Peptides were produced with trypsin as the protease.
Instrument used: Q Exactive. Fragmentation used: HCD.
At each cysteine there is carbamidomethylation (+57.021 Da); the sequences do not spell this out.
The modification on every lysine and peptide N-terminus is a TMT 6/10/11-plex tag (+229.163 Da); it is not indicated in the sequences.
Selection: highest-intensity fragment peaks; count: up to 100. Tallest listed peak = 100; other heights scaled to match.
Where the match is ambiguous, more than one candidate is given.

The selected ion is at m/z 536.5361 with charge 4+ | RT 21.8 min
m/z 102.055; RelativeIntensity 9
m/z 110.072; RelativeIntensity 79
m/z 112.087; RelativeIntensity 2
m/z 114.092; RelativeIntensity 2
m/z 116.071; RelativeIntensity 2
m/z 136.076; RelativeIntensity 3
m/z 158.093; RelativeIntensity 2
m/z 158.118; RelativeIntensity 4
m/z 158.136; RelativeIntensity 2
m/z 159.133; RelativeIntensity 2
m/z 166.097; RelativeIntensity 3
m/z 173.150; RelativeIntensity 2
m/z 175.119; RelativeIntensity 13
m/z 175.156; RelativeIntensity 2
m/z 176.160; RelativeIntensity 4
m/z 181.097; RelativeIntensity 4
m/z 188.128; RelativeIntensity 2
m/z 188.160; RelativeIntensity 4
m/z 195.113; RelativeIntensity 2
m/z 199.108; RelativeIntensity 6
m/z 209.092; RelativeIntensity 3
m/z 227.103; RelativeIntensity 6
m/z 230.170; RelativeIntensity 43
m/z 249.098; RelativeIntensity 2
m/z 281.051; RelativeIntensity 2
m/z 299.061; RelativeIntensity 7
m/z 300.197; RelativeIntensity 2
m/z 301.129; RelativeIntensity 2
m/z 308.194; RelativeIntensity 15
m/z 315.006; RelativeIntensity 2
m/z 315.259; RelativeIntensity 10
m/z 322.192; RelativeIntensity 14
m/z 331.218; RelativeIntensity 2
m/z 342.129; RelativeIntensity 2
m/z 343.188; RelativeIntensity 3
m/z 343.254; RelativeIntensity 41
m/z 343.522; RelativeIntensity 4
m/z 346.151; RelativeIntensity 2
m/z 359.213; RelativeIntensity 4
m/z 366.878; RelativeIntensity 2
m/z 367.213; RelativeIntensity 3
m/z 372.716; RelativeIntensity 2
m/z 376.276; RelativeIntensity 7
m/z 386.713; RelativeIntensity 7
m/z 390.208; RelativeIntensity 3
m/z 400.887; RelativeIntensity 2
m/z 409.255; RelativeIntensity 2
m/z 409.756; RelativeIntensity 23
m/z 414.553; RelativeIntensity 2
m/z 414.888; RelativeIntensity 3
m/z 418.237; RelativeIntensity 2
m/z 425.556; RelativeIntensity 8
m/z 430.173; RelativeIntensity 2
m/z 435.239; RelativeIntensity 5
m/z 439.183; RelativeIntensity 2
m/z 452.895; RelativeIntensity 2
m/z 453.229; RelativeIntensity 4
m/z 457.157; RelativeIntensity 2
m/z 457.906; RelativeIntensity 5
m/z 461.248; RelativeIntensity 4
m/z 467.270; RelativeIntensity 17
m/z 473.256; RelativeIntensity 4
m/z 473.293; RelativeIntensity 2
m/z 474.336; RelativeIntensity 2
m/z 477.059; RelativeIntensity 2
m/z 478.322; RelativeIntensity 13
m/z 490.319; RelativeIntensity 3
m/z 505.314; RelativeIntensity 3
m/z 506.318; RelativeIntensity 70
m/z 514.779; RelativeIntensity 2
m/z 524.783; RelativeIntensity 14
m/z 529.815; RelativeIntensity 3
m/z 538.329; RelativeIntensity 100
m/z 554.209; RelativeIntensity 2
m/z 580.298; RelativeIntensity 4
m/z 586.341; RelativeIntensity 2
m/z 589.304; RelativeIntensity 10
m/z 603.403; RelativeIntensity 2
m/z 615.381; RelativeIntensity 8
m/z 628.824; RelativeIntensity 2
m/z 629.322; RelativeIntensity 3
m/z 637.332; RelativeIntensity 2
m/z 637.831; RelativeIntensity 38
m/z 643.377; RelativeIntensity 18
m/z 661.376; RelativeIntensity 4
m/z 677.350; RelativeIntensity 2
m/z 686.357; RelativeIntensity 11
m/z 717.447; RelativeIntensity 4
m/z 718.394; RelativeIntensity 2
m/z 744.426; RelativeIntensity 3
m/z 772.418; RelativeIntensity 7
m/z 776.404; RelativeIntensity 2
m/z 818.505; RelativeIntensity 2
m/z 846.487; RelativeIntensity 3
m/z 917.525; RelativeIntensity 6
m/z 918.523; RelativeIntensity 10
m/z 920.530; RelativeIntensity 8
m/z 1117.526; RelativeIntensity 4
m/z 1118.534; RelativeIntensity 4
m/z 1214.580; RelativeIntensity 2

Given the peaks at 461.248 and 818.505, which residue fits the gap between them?
They sit 357.257 apart, and that matches lysine (K) with a TMT 6/10/11-plex tag (residue mass 357.258).

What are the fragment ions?
175.119 y1, 390.208 y3, 461.248 y4, 818.505 y5, 409.756 y5^2, 467.270 y6^2, 524.783 y7^2, 589.304 y8^2, 637.831 y9^2, 425.556 y9^3, 686.357 y10^2, 457.906 y10^3, 343.254 b1, 506.318 b2, 643.377 b3, 322.192 b3^2, 772.418 b4, 386.713 b4^2, 435.239 b5^2, 158.093 y1-NH3, 580.298 y8-H2O^2, 628.824 y9-H2O^2, 629.322 y9-NH3^2, 677.350 y10-H2O^2, 315.259 a1, 478.322 a2, 615.381 a3, 744.426 a4, 195.113 PP internal, 199.108 EP-CO internal, 209.092 EP-H2O internal, 227.103 EP internal, 301.129 YH internal, 342.129 PED internal, 430.173 YHE internal, 439.183 PPED internal, 457.157 PEDD internal, 473.293 DK internal, 554.209 PPEDD internal, 102.055 E immonium, 110.072 H immonium, 112.087 R-NH3 immonium, 136.076 Y immonium, 230.170 tag ion

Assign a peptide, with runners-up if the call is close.
LYHEPPEDDKASQR [99%]

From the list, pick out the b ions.
b1, b2, b3, b4 and b5.